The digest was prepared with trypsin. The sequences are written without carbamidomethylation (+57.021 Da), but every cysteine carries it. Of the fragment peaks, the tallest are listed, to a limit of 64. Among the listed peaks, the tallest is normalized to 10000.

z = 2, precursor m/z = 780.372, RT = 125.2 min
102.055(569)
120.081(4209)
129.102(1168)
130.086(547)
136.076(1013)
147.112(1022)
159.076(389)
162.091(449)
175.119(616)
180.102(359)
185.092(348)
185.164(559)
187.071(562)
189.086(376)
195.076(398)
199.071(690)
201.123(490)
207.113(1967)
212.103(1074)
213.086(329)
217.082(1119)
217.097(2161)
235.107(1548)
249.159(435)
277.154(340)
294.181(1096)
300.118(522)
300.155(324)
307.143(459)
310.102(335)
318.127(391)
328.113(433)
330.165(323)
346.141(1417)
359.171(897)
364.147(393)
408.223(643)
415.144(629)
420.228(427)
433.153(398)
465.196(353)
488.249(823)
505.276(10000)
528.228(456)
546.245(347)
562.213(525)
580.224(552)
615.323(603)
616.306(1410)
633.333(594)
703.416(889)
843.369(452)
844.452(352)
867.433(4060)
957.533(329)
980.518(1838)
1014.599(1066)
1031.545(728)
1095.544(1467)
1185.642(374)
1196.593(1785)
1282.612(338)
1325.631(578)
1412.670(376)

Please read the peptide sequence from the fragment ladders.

The 2+ precursor ion, m/z 780.372, has neutral mass 1558.729 Da.

y series (read from the C-terminus; start 19.018, water plus a proton):
y1 147.112: +128.094 = K
y2 294.181: +147.069 = F
y3 408.223: +114.042 = N
y4 505.276: +97.053 = P
y5 633.333: +128.057 = Q
y7 867.433: +234.100 = a gap consistent with A + Y, or F + S, or H + P
y8 980.518: +113.085 = L/I
y9 1095.544: +115.026 = D
y10 1196.593: +101.049 = T
y11 1325.631: +129.038 = E
MH+ exceeds the last y ion by 234.11, corresponding to a gap consistent with A + Y, or F + S, or H + P

Take a proton (1.007) as the start and read the b series from the N-terminus:
b2 235.107: +234.100 = a gap consistent with A + Y, or F + S, or H + P
b3 364.147: +129.040 = E
b4 465.196: +101.049 = T
b5 580.224: +115.028 = D

From these steps alone: <gap 234.100>ETDL<gap 234.100>QPNFK. Any L could be I.

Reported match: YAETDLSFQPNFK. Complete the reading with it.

234.100: YA, 234.100 by calculation
234.100: SF, 234.100 by calculation
The whole peptide comes to 1558.730 Da, against 1558.729 measured.

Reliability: 0.99
Peak labels: 505.28 (y4), 120.08 (Imm-F), 867.43 (y7), 217.10 (b2-H2O), 207.11 (a2), 980.52 (y8), 1196.59 (y10), 235.11 (b2), 1095.54 (y9), 346.14 (b3-H2O), 616.31 (y5-NH3), 129.10 (y1-H2O), 217.08 (internal TD), 294.18 (y2), 212.10 (internal PN), 147.11 (y1), 136.08 (Imm-Y), 359.17 (internal PNF), 488.25 (y4-NH3), 199.07 (internal TD-H2O), 408.22 (y3), 633.33 (y5), 1325.63 (y11), 102.06 (Imm-E), 580.22 (b5), 130.09 (y1-NH3), 562.21 (b5-H2O), 201.12 (internal LS), 364.15 (b3), 189.09 (internal TD-CO), 465.20 (b4), 277.15 (y2-NH3), 330.17 (internal TDL)